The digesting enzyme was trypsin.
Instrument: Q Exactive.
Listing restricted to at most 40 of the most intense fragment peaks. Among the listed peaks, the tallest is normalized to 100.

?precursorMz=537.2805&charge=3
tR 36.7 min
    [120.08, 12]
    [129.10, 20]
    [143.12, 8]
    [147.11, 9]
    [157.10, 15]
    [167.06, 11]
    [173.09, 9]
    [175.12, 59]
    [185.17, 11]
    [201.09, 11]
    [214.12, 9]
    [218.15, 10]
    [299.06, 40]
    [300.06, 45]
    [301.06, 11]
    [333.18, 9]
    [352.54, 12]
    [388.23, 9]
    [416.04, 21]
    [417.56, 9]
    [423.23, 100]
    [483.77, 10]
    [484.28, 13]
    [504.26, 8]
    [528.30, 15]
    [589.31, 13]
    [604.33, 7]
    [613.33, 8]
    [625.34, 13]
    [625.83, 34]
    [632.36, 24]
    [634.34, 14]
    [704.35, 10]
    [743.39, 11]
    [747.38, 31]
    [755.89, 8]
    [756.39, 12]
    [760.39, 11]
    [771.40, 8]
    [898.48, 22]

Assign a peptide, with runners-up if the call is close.
VGADPDRVWRPWR (98%)

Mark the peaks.
129.10: a2; 157.10: b2; 175.12: y1; 504.26: y12+++; 528.30: y7++; 625.34: b11++; 625.83: y9-NH3++; 634.34: y9++; 747.38: y12-NH3++; 755.89: y12++; 756.39: y12++ isotope